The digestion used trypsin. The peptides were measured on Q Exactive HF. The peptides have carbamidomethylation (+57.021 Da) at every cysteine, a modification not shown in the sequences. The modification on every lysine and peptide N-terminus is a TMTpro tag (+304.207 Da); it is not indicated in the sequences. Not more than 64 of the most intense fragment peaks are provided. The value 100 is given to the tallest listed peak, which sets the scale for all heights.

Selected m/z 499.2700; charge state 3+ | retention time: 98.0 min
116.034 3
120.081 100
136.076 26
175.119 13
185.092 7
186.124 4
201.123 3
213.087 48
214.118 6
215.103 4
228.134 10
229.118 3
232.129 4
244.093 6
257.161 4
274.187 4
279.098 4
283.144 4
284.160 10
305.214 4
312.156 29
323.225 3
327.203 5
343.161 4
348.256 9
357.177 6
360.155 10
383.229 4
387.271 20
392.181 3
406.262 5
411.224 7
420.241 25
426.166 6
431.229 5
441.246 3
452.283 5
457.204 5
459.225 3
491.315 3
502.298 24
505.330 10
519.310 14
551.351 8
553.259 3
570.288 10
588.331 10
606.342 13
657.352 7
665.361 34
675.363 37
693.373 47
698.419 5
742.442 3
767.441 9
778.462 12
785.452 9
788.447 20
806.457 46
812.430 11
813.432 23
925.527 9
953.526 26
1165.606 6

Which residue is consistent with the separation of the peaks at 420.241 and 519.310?
That is a gap of 99.069, so it matches valine (V) (residue mass 99.068).

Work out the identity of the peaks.
232.129 y2 +VN, 420.241 b1 +D, 519.310 b2 +V, 606.342 b3 +S, 693.373 b4 +S, 806.457 b5 +L, 953.526 b6 +F, 1165.606 b8 +PD, 116.034 y1-NH3, 214.118 y2-H2O, 215.103 y2-NH3, 588.331 b3-H2O, 675.363 b4-H2O, 788.447 b5-H2O, 491.315 a2, 778.462 a5, 925.527 a6, 185.092 internal PD-CO, 201.123 internal SL, 213.087 internal PD, 312.156 internal PDV, 360.155 internal FPD, 411.224 internal PDVV, 459.225 internal FPDV, 120.081 Imm-F, 305.214 cleaved tag

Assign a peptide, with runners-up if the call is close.
  DVSSLFPDVVN (0.99)

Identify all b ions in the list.
b1, b2, b3, b4, b5, b6 and b8.